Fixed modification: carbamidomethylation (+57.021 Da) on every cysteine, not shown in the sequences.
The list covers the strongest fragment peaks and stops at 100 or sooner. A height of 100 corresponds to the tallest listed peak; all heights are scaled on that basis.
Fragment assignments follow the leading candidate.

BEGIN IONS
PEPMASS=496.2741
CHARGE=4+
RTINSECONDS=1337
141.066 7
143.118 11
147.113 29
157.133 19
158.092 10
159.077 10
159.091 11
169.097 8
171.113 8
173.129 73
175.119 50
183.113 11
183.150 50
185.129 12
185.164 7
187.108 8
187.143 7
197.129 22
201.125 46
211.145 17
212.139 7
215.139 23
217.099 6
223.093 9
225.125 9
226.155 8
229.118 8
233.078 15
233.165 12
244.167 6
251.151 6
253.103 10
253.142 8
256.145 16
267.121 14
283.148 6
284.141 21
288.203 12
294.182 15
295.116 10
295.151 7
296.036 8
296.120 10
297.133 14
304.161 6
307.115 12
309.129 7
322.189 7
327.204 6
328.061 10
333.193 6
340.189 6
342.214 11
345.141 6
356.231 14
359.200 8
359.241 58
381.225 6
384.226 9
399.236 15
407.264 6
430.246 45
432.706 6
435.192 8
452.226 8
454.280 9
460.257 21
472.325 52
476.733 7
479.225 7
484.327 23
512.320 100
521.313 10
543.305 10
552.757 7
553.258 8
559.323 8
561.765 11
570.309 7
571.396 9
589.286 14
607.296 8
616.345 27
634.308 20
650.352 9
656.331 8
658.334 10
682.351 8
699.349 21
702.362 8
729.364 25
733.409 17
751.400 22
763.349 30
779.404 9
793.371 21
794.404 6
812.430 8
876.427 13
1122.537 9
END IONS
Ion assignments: y1 +R at 175.119, y2 +L at 288.203, y3 +A at 359.241, y4 +L at 472.325, y5 +V at 571.396, b2 +EV at 229.118, b8 2+ at 476.733, b15 2+ at 812.430, y1-NH3 at 158.092, y3-NH3 at 342.214, y7-H2O 2+ at 356.231, b6-NH3 at 763.349, b10-H2O at 1122.537, b10-H2O 2+ at 561.765, a2 at 201.125
Putative IDs:
  EVEHRETATSIGTVLALR (prob. 0.90)
PTMs: none | Calculated mass: 1981.0593 Da | Precursor error: +4.1 ppm | Intensity explained: 22% | Backbone bonds with an ion: 7 of 17 | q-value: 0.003 | Source protein: Putative RND efflux system, membrane fusion protein (NITMOv2_0021, A0A0K2G6B4) | Residues: 55-72 | Measured neutral mass: 1981.067 Da
Apparently also in the isolation window: KGGVGLPIEGM(+15.99)PWK [z=3] - y1 at 147.113, y2 at 333.193, b5 at 399.236, y3 at 430.246, b6 at 512.320, y5 at 634.308, y7 at 876.427

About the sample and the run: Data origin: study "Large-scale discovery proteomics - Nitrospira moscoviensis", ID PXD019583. Organism(s): Nitrospira moscoviensis. The sample: strain: M-1; genome: NZ_CP011801.1; material: cells; medium: NOB mineral salts medium with nitrite; setting: membrane bioreactor, steady state; extract: membrane protein fraction (DDM solubilised). Enzyme: trypsin. MS used: Q Exactive.